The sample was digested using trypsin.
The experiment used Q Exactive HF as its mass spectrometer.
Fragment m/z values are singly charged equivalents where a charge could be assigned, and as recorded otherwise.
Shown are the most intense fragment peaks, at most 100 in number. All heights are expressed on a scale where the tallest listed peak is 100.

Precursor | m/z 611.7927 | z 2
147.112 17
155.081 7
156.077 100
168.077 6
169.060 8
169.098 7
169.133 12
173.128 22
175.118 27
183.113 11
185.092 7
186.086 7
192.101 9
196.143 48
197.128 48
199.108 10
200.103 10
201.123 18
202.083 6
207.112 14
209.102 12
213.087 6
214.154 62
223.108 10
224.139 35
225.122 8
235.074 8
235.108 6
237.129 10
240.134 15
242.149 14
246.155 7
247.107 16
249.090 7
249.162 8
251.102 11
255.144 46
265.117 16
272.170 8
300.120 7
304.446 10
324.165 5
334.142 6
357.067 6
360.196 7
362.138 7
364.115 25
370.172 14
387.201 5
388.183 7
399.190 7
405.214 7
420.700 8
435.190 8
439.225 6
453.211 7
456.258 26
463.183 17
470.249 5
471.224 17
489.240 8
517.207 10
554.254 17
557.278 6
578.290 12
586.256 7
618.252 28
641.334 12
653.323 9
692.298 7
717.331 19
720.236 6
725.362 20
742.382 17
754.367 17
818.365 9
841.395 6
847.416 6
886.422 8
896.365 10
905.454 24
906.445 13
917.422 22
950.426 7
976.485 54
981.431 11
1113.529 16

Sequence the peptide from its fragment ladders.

The 2+ precursor at m/z 611.7927 corresponds to a neutral mass of 1221.571 Da.

Take water plus a proton (19.018) as the start and read the y series from the C-terminus:
y1 156.077: +137.059 = H
y2 255.144: +99.067 = V
y3 370.172: +115.028 = D
y4 517.207: +147.035 = M(+15.99)
y5 618.252: +101.045 = T
y6 717.331: +99.079 = V
y7 818.365: +101.034 = T
y8 981.431: +163.066 = Y
Mass difference, last y ion to MH+: 241.15 = a gap, perhaps L/I + Q

The b-ion series, read from the N-terminus, with a start of 1.007 (one proton):
b2 242.149: +241.142 = a gap, perhaps L/I + Q
b3 405.214: +163.065 = Y

Combined: <241.142>YTVTM(ox)DVH. These steps give only the mass of each gap.

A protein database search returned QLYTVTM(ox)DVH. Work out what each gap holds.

QL weighs 241.143, for the gap of 241.142.
The peptide's calculated mass is 1221.570 Da.

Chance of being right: 99%
Explained peaks:
ion	m/z
y1	156.08
a2	214.15
b2-H2O	224.14
b2-NH3	225.12
b2	242.15
y2	255.14
int(M(ox)DV)	362.14
int(TM(ox)D)	364.12
y3	370.17
b3-H2O	387.20
b3-NH3	388.18
b3	405.21
y4-CH4SO	453.21
int(VTM(ox)D)	463.18
y4	517.21
y5-CH4SO	554.25
y5	618.25
y6-CH4SO	653.32
y6	717.33
y7-CH4SO	754.37
y7	818.37
b8-H2O	950.43
y8	981.43